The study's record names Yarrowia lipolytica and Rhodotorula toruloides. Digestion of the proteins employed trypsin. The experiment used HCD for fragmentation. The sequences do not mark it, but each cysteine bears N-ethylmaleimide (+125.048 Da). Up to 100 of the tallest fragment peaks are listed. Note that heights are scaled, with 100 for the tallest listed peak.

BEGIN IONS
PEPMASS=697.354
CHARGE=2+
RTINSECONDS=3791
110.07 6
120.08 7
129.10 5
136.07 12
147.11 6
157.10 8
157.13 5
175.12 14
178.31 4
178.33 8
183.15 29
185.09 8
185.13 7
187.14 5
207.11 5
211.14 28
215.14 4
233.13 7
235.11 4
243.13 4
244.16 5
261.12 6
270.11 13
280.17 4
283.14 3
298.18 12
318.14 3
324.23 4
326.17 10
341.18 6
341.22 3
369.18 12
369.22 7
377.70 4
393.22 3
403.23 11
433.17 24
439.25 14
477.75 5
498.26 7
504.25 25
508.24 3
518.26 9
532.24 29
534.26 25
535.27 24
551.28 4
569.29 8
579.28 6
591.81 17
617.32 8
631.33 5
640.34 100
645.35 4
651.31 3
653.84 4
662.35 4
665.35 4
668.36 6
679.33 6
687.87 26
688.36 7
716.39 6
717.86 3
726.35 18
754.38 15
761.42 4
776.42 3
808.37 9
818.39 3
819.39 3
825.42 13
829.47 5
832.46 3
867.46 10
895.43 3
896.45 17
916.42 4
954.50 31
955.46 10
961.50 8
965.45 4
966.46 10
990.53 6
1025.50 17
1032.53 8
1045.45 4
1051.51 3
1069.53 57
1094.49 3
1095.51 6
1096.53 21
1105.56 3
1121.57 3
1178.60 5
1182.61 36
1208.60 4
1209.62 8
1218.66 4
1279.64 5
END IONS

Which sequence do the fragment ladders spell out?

Neutral precursor mass: 1392.693 Da, from m/z 697.354 at charge 2+.

From a start of water plus a proton (19.018), the y ions read from the C-terminal end:
y1 147.11: +128.09 = K
y3 393.22: +246.11 = a gap consistent with M(+15.99) + V
y4 508.24: +115.02 = D
y5 579.28: +71.04 = A
y6 726.35: +147.07 = F
y7 825.42: +99.07 = V
y8 896.45: +71.03 = A
y9 1025.50: +129.05 = E
y10 1096.53: +71.03 = A
y11 1209.62: +113.09 = L/I
MH+ minus the last y ion: 184.08 = a gap consistent with P + S

The b series is read from the N-terminus and starts from a proton (1.007):
b2 185.09: +184.08 = a gap consistent with P + S
b3 298.18: +113.09 = L/I
b4 369.22: +71.04 = A
b5 498.26: +129.04 = E
b6 569.29: +71.03 = A
b7 668.36: +99.07 = V

Reading, N- to C-terminus: <184.08>LAEAVFAD<246.11>K (unresolved stretches are given as masses). L is written for L/I.

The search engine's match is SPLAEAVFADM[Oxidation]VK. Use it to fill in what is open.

184.08 = SP (calculated 184.085)
246.11 = M[Oxidation]V (calculated 246.104)
Its calculated mass is 1392.696 Da, and the precursor gives 1392.693.

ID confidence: 99%
Peaks accounted for: [(120.08, "Imm-F"), (129.10, "y(1)-H2O"), (147.11, "y(1)"), (157.10, "a(2)"), (185.09, "b(2)"), (280.17, "b(3)-H2O"), (298.18, "b(3)"), (369.22, "b(4)"), (393.22, "y(3)"), (433.17, "internal ADM[Oxidation]V"), (498.26, "b(5)"), (504.25, "y(9)-H2O++"), (508.24, "y(4)"), (551.28, "b(6)-H2O"), (569.29, "b(6)"), (579.28, "y(5)"), (653.84, "y(12)++"), (662.35, "y(6)-CH4SO"), (665.35, "precursor-CH4SO++"), (668.36, "b(7)"), (726.35, "y(6)"), (761.42, "y(7)-CH4SO"), (825.42, "y(7)"), (832.46, "y(8)-CH4SO"), (896.45, "y(8)"), (961.50, "y(9)-CH4SO"), (1025.50, "y(9)"), (1032.53, "y(10)-CH4SO"), (1096.53, "y(10)"), (1209.62, "y(11)")]